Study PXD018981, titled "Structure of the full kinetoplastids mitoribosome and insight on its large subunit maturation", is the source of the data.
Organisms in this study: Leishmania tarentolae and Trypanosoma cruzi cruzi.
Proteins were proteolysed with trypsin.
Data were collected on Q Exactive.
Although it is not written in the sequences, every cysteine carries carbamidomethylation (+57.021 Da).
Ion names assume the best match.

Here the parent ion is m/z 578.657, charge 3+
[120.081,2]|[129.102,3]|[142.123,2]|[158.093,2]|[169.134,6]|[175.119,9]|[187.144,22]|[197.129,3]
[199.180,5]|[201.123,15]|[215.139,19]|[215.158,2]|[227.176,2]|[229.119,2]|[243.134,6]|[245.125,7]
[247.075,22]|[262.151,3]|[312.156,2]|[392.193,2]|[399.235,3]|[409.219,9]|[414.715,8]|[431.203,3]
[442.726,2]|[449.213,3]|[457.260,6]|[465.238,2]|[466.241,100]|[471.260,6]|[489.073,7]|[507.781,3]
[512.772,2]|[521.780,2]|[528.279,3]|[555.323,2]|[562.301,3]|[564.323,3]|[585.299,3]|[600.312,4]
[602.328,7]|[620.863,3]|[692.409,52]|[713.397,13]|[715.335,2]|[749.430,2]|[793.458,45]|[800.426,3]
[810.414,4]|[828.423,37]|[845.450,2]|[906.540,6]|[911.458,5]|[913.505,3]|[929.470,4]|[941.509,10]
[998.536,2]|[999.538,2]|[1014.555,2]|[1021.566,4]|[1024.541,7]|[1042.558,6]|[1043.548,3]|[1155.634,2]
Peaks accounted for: y4 (466.241), y6 (692.409), y7 (793.458), b7 (828.423), a2 (215.139), int. DI-CO (201.123), b6 (713.397), b8 (941.509), y3 (409.219), y1 (175.119), b7 2+ (414.715), b9-H2O (1024.541), y2-NH3 (245.125), b9 (1042.558), b2 (243.134), y8 (906.540), b8 2+ (471.260), int. LI-CO (199.180), b7-H2O (810.414), y9 (1021.566), b3 (399.235), b4 (528.279), y5-NH3 (562.301), b5 (585.299), a7 (800.426), y2 (262.151), a8 (913.505), y4-NH3 (449.213), imm. F (120.081), int. DI (229.119), y3-NH3 (392.193), b9 2+ (521.780), a9 (1014.555), b10 (1155.634), y1-NH3 (158.093), b9-H2O 2+ (512.772), int. LI (227.176)
Candidates, best first:
1. IEREGKDITLIGFSR | almost certain
Modifications: none
Elemental formula: C76H128N22O24
Intensity explained: 77%
Bonds covered: 13 of 14
Source protein: Pyruvate dehydrogenase E1 component subunit beta (LtaPh_2518000, A0A640KP99)
Species: Leishmania tarentolae
Observed mass: 1732.949 Da